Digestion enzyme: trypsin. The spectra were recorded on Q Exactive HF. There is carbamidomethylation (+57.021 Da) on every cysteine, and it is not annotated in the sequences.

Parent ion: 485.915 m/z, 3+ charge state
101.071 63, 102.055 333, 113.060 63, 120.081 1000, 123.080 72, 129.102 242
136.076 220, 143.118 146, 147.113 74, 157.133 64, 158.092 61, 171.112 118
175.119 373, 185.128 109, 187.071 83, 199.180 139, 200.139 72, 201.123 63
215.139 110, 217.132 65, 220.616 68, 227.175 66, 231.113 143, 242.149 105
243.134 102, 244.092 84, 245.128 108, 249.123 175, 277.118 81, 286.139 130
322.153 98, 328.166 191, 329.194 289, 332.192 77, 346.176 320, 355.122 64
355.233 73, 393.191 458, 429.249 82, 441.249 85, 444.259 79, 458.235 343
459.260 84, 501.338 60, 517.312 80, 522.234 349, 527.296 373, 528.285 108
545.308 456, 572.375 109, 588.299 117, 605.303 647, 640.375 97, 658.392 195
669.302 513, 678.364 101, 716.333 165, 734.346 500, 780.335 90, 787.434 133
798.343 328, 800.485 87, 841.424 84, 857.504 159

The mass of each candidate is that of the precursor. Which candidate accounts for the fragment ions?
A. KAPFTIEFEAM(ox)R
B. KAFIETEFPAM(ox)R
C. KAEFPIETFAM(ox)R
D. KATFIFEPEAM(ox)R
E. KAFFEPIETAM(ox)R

Best fit: A
b and y ions matched to peaks: 11 for A, 4 for B, 4 for C, 5 for D and 4 for E.

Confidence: secure
Ions assigned: 102.055 = imm(E), 120.081 = imm(F), 158.092 = y1-17, 175.119 = y1, 200.139 = b2, 215.139 = int(TI), 217.132 = int(PF-28), 231.113 = int(FT-18), 243.134 = int(IE), 245.128 = int(PF), 249.123 = int(FT), 277.118 = int(EF), 322.153 = y2, 328.166 = int(PFT-18), 329.194 = y3-64, 346.176 = int(PFT), 393.191 = y3, 444.259 = b4, 458.235 = y4-64, 459.260 = int(PFTI), 517.312 = a5, 522.234 = y4, 527.296 = b5-18, 528.285 = b5-17, 545.308 = b5, 588.299 = int(PFTIE), 605.303 = y5-64, 640.375 = b6-18, 658.392 = b6, 669.302 = y5, 734.346 = y6-64, 780.335 = y6-18, 787.434 = b7, 798.343 = y6